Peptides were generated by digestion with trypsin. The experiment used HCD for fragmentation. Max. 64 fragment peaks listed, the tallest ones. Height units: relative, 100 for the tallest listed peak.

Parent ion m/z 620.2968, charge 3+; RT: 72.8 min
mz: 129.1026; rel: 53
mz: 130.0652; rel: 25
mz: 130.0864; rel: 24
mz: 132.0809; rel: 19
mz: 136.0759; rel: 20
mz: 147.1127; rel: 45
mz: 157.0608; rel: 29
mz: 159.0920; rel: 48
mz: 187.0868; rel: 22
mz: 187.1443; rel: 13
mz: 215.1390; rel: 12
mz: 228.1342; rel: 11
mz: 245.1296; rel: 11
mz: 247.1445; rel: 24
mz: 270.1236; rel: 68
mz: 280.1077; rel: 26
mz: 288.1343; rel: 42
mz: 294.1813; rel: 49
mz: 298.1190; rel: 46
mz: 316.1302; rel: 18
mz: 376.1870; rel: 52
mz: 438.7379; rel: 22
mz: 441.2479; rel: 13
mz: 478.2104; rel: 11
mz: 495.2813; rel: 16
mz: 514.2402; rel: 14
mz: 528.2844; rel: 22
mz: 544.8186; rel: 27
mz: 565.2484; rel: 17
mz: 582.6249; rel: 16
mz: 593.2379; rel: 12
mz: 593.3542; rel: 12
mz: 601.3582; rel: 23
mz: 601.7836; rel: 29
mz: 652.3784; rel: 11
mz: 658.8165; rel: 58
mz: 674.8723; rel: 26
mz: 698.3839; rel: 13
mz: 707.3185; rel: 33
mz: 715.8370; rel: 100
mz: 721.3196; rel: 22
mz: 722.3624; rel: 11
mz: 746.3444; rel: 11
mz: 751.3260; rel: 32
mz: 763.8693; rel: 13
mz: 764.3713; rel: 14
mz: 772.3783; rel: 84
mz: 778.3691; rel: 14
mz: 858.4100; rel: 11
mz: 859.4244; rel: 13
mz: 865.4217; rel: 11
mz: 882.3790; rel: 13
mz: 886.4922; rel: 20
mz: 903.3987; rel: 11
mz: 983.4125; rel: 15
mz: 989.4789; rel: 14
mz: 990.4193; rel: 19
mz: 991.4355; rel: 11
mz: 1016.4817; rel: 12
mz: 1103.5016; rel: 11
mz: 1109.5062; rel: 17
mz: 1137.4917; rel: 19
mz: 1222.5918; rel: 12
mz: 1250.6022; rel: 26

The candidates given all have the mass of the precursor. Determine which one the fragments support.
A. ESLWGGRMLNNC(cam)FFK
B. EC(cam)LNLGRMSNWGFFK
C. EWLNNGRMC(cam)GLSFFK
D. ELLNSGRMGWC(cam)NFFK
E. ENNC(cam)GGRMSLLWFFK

Choice C (EWLNNGRMC(cam)GLSFFK). Matched b and y ions by option: 4 for A, 5 for B, 12 for C, 4 for D and 4 for E.

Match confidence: 0.99
Annotation: 715.84 = y_12++; 772.38 = y_13++; 658.82 = y_11++; 129.10 = y_1-H2O; 294.18 = y_2; 159.09 = immonium W; 298.12 = b_2-H2O; 147.11 = y_1; 288.13 = a_2; 707.32 = y_12-NH3++; 601.78 = y_10++; 130.09 = y_1-NH3; 528.28 = y_4; 316.13 = b_2; 764.37 = y_13-NH3++ isotope; 441.25 = y_3; 698.38 = y_6; 763.87 = y_13-NH3++; 228.13 = LN internal; 858.41 = y_7; 865.42 = y_14++